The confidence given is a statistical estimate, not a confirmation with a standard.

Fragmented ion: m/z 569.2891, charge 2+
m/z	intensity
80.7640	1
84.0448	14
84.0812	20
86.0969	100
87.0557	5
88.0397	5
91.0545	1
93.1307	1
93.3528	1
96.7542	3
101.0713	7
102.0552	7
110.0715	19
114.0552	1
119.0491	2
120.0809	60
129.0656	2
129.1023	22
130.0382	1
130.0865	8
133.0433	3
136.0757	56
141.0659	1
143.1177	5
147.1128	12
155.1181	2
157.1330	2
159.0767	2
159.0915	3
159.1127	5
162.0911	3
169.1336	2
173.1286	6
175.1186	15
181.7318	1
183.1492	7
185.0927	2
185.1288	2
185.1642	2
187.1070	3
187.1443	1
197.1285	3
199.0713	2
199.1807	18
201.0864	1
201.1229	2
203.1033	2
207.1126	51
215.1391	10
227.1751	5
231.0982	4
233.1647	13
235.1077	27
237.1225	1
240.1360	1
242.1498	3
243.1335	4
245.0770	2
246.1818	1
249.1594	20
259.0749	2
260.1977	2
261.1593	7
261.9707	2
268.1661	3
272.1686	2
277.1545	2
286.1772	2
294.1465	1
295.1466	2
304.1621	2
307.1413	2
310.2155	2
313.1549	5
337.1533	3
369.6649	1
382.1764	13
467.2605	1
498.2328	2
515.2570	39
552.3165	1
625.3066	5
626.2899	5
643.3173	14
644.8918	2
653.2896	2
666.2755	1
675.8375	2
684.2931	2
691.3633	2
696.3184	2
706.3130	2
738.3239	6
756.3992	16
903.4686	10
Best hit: SFFLQPNER, probability 99%
Chemical formula: C52H76N14O15 | Calculated mass: 1136.5615 Da | Backbone bonds with an ion: 6 of 8 | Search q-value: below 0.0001 | Precursor neutral mass: 1136.564 Da | Residues the ladder does not order: S1-F2, P6-N7
Fragment matches: 84.0448 = imm. E-H2O, 86.0969 = imm. L/I, 87.0557 = imm. N, 101.0713 = imm. Q, 102.0552 = imm. E, 120.0809 = imm. F, 175.1186 = y1, 207.1126 = a2, 233.1647 = int FL-CO, 235.1077 = b2, 242.1498 = int LQ, 261.1593 = int FL, 295.1466 = int FF, 304.1621 = y2, 313.1549 = y5-H2O^2+, 382.1764 = b3, 498.2328 = y4-NH3, 515.2570 = y4, 625.3066 = y5-H2O, 626.2899 = y5-NH3, 643.3173 = y5, 756.3992 = y6, 903.4686 = y7

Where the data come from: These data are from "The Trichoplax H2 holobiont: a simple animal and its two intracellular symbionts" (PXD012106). Derived from Trichoplax sp. H2. Sample details: material: whole animals. The proteins underwent trypsin digestion. Spectra from Q Exactive, fragmentation method HCD.